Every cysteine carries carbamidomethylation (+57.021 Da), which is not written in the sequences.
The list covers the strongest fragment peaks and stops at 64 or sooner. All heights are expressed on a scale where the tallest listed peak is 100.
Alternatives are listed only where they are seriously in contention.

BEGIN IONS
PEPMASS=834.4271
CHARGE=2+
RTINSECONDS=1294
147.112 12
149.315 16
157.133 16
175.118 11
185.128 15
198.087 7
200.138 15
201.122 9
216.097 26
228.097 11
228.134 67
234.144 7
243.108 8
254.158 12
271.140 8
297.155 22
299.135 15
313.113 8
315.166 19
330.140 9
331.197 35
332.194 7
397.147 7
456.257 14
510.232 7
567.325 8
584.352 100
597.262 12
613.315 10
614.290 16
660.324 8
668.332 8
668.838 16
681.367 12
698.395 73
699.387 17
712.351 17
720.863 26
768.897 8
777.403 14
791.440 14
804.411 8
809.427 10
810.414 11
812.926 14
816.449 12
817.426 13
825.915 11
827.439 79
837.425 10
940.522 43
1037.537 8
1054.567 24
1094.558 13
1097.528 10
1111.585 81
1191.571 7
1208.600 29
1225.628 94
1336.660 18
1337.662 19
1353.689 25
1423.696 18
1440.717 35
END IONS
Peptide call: [Carbamyl]-ALSQNGNIENPRPSK
Estimated confidence: 90%
Theoretical neutral mass: 1666.8387 Da
Share of listed intensity explained: 80%
Backbone bonds with an ion: 13 of 14
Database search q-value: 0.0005
Protein: Allene oxide cyclase 2, chloroplastic (AOC2, Q9LS02)
Taxon: Arabidopsis thaliana
Fragment assignments:
147.112 y1
198.087 internal SQ-H2O
200.138 a2
201.122 internal LS
216.097 internal SQ
228.134 b2
234.144 y2
243.108 internal QN
297.155 b3-H2O
315.166 b3
330.140 internal SQN
331.197 y3
567.325 y5-NH3
584.352 y5
597.262 b6-NH3
613.315 y11++
614.290 b6
660.324 b12-H2O++
668.838 y12-NH3++
681.367 y6-NH3
698.395 y6
712.351 y13-NH3++
720.863 y13++
768.897 y14-NH3++
777.403 y14++
809.427 y7-H2O
810.414 y7-NH3
825.915 precursor-NH3++
827.439 y7
940.522 y8
1037.537 y9-NH3
1054.567 y9
1094.558 y10-NH3
1111.585 y10
1208.600 y11-NH3
1225.628 y11
1336.660 y12-NH3
1337.662 b12
1353.689 y12
1423.696 y13-NH3
1440.717 y13

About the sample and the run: Sample from Arabidopsis thaliana. Total protein from 11-day-old whole seedlings, chloroform-methanol precipitation, urea lysis, DTT/iodoacetamide, overnight tryptic digestion, C18 desalting; label-free LC-MS/MS on an Orbitrap Fusion Lumos. Recorded for this sample: material: whole seedlings; time: 11 days old. Proteins were proteolysed with trypsin. How were the spectra acquired? On Orbitrap Fusion Lumos, using HCD.